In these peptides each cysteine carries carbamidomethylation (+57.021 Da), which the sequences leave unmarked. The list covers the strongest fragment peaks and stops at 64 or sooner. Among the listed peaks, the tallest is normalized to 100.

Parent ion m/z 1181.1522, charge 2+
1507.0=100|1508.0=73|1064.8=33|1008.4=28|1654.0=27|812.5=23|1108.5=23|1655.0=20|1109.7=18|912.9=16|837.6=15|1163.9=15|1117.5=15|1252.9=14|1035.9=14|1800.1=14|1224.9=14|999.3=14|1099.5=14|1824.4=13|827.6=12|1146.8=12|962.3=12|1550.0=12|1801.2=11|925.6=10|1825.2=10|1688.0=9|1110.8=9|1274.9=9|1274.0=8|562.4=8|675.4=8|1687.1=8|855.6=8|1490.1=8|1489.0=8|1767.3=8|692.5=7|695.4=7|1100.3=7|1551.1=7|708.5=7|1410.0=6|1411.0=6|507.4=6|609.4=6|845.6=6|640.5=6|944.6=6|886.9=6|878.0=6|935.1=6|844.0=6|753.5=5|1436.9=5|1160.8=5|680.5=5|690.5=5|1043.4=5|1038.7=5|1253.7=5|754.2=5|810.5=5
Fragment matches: 562.4 (y5); 675.4 (y6); 812.5 (y7); 925.6 (y8); 1038.7 (y9); 1224.9 (y11); 1410.0 (y13); 1507.0 (y14); 1654.0 (y15); 1767.3 (y16); 912.9 (y17++); 962.3 (y18++); 1035.9 (y19++); 708.5 (b7); 855.6 (b8); 1252.9 (b12); 1436.9 (b14); 1550.0 (b15); 1687.1 (b16); 1800.1 (b17); 1008.4 (b19++); 1064.8 (b20++); 1108.5 (b21++); 1489.0 (y14-H2O); 690.5 (b7-H2O); 837.6 (b8-H2O); 680.5 (a7); 827.6 (a8 or y15++); 1253.7 (b12 isotope); 1411.0 (y13 isotope); 1508.0 (y14 isotope); 1551.1 (b15 isotope); 1655.0 (y15 isotope); 1688.0 (b16 isotope); 1801.2 (b17 isotope)
Peptide call: YGAFVGLFPGKDALLHISQISK - firm, 99%
PTMs: none
Molecular formula: C112H173N27O29
Calculated mass: 2360.2893 Da
Intensity explained: 71%
Cleavages seen: 17 of 21
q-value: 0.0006
Protein match: Polyribonucleotide nucleotidyltransferase (pnp, A6QGH3)
Measured neutral mass: 2360.290 Da

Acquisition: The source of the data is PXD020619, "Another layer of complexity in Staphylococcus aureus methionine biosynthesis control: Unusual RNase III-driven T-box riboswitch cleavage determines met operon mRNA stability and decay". Sample organism: Staphylococcus aureus subsp. aureus str. Newman. Recorded for this sample: strain: Newman; material: cells; medium: chemically defined medium without methionine; treatment: methionine addition after methionine deprivation; dose: 10 mM methionine. Digested with trypsin. The fragment scans are low resolution (about ±0.5 m/z).